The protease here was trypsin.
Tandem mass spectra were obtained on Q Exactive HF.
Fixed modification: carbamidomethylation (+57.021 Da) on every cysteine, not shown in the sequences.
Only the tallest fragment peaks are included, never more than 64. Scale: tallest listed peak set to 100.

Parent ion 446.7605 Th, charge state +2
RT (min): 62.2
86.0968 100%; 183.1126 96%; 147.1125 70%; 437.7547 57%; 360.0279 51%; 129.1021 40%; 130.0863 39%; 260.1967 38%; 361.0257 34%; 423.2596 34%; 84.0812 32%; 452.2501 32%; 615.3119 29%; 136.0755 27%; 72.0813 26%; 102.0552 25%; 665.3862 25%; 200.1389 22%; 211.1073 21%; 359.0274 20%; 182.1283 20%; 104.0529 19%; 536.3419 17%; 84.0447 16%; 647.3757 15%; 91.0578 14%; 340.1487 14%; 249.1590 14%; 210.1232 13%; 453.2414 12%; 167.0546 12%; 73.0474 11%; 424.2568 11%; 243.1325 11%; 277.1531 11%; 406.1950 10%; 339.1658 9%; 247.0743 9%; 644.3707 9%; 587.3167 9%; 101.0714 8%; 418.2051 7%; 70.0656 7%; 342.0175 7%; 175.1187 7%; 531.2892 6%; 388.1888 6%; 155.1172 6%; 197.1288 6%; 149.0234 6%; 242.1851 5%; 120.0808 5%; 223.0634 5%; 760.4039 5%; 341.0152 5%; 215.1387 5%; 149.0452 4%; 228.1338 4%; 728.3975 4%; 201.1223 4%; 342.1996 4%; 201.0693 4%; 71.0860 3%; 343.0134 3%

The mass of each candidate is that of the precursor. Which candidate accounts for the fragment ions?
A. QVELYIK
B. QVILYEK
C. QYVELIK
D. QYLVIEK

A = QVELYIK.

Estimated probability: 99%
Ion assignments: y1 +K (147.1125), y2 +I (260.1967), y3 +Y (423.2596), y4 +L (536.3419), y5 +E (665.3862), b2 +QV (228.1338), y1-18 (129.1021), y1-17 (130.0863), y2-18 (242.1851), y5-18 (647.3757), b2-18 (210.1232), b2-17 (211.1073), b3-18 (339.1658), b3-17 (340.1487), b4-18 (452.2501), b5-18 (615.3119), b6-18 (728.3975), a1 (101.0714), a2 (200.1389), prec-18(2+) (437.7547), internal-EL-28 (215.1387), internal-EL (243.1325), internal-LY-28 (249.1590), internal-LY (277.1531), internal-VEL (342.1996), internal-ELY-18 (388.1888), internal-ELY (406.1950), immonium V (72.0813), immonium E-18 (84.0447), immonium K-17 (84.0812), immonium L/I (86.0968), immonium E (102.0552), immonium Y (136.0755)